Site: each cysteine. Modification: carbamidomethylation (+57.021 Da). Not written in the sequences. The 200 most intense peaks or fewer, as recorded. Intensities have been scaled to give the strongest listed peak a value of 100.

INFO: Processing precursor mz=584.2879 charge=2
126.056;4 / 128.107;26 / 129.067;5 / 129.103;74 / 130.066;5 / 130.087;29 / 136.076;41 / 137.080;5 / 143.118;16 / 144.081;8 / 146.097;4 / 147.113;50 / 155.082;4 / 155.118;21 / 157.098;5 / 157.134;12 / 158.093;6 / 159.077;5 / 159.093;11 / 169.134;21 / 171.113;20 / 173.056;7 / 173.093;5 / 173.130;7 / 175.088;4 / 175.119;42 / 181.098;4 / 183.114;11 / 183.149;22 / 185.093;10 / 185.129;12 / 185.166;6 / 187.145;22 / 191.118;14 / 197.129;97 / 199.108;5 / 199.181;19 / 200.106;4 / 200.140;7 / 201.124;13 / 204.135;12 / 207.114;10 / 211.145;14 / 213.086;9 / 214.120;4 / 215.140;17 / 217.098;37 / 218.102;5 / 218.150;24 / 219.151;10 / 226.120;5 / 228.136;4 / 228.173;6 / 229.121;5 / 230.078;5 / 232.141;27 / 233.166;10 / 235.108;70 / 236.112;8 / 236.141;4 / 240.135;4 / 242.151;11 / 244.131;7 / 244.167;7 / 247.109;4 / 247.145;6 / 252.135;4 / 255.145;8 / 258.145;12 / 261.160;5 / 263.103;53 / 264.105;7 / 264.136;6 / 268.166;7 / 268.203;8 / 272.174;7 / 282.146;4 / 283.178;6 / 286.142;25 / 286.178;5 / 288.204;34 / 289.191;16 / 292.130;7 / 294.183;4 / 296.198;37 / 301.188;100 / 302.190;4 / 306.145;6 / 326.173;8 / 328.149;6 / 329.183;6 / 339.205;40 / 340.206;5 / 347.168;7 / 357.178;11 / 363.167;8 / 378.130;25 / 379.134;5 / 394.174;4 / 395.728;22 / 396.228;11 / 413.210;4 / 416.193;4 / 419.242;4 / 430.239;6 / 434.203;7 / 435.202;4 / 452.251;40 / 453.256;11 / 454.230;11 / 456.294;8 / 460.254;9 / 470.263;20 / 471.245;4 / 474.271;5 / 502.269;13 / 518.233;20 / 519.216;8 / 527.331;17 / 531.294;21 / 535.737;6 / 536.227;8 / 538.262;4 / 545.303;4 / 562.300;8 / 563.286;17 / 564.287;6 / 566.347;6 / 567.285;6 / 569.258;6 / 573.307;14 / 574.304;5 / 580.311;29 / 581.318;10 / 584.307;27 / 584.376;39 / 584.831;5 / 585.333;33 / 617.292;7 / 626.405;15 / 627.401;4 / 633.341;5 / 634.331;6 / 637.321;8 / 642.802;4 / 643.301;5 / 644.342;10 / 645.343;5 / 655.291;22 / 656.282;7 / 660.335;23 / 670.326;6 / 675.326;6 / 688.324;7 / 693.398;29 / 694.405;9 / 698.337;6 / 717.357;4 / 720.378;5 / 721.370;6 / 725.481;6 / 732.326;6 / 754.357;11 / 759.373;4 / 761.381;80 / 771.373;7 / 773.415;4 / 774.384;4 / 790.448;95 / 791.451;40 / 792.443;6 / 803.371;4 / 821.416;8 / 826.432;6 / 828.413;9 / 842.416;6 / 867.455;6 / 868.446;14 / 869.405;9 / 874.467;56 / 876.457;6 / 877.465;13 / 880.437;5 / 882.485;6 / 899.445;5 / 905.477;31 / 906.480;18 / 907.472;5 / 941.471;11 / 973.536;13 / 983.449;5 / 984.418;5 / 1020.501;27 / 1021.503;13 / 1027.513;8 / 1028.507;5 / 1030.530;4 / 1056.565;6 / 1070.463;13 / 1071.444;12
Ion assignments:
ion	m/z
y1	147.113
y2	218.150
y3	289.191
y4	452.251
y5	580.311
y6	693.398
y7	790.448
y7^2+	395.728
y8	905.477
y9	1020.501
b2	263.103
b3	378.130
y1-H2O	129.103
y1-NH3	130.087
y2-H2O	200.140
y2-NH3	201.124
y5-NH3	563.286
y5-NH3^2+	282.146
y7-NH3	773.415
a2	235.108
internal YAA	306.145
internal DPL	326.173
internal PLQ	339.205
internal QYA	363.167
internal QYAA	434.203
internal DPLQ	454.230
internal PLQY	502.269
internal PLQYA	573.307
internal PLQYAA	644.342
Y immonium	136.076
Y immonium M+1	137.080
a2 M+1	236.112
b2 M+1	264.105
internal PLQ M+1	340.206
b3 M+1	379.134
y7^2+ M+1	396.228
y4 M+1	453.256
y5-NH3 M+1	564.287
y5 M+1	581.318
internal PLQYAA M+1	645.343
y6 M+1	694.405
y7 M+1	791.451
y8 M+1	906.480
y9 M+1	1021.503
Interpretation: FDDPLQYAAK
Match confidence: high, 99%
Close rivals: none in contention
Modifications: none | Chemical formula: C54H78N12O17 | Share of listed intensity explained: 35% | Protein match: Fatty acyl-CoA reductase (A0A8R1WMQ3) | Residues: 121-130 | Organism: Bombyx mori | Measured neutral mass: 1166.561 Da
Likely also present: KIQEEEAAQVVAALPR [z=3] - y1 175.119, y2 272.174, y4 456.294, y5 527.331, y6 626.405, b7 828.413, b8 899.445, b9 1027.513

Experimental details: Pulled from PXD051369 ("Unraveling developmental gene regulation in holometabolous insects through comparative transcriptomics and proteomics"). Species: Bombyx mori. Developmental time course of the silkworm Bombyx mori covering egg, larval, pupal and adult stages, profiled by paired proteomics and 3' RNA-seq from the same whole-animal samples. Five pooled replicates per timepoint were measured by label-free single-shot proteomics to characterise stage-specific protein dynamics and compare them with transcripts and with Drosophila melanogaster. Recorded for this sample: material: whole animal; time: pupa, day 3 post-pupation; stage: pupa. Proteolysis was carried out with trypsin. Data were collected with HCD fragmentation on Orbitrap Exploris 480.